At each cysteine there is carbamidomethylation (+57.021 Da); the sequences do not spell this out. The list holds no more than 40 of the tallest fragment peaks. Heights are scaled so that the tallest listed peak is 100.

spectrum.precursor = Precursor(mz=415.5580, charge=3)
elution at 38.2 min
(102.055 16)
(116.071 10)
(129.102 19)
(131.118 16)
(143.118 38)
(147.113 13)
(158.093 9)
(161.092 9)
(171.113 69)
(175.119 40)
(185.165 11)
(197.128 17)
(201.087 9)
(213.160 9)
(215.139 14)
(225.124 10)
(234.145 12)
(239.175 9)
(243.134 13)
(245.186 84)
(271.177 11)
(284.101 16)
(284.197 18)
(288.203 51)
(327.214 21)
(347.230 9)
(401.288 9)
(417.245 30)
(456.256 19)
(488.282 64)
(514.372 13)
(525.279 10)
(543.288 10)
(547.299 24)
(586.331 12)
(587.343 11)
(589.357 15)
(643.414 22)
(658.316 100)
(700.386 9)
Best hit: RGLESDVAELR
Confidence: 0.99
Elemental formula: C51H89N17O19 | Calculated mass: 1243.6521 Da | Precursor error: +0.1 ppm | Explained intensity: 59% | Cleavages seen: 8 of 10 | Protein match: Lamin-B2 (LMNB2, Q03252) | Position in protein: 171-181 | Organism: Homo sapiens | Precursor neutral mass: 1243.652 Da | Order taken from the database: R1-L3
Fragment ions:
(102.055 16) = Imm-E
(116.071 10) = n/a
(129.102 19) = n/a
(131.118 16) = n/a
(143.118 38) = internal GL-CO
(147.113 13) = n/a
(158.093 9) = y1-NH3
(161.092 9) = n/a
(171.113 69) = internal GL
(175.119 40) = y1
(185.165 11) = n/a
(197.128 17) = n/a
(201.087 9) = internal AE
(213.160 9) = n/a
(215.139 14) = internal LE-CO
(225.124 10) = internal LE-H2O
(234.145 12) = n/a
(239.175 9) = n/a
(243.134 13) = internal LE
(245.186 84) = n/a
(271.177 11) = y2-NH3
(284.101 16) = n/a
(284.197 18) = n/a
(288.203 51) = y2
(327.214 21) = b3
(347.230 9) = n/a
(401.288 9) = n/a
(417.245 30) = y3
(456.256 19) = b4
(488.282 64) = y4
(514.372 13) = n/a
(525.279 10) = b5-H2O
(543.288 10) = b5
(547.299 24) = n/a
(586.331 12) = n/a
(587.343 11) = n/a
(589.357 15) = n/a
(643.414 22) = n/a
(658.316 100) = b6
(700.386 9) = n/a

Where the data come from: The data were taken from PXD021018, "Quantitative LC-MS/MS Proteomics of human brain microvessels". The sample material stems from Homo sapiens. Recorded for this sample: material: brain microvessels; extract: tryptic peptides (FASP). The proteins were cleaved with trypsin. Run on Q Exactive HF, fragmented with HCD.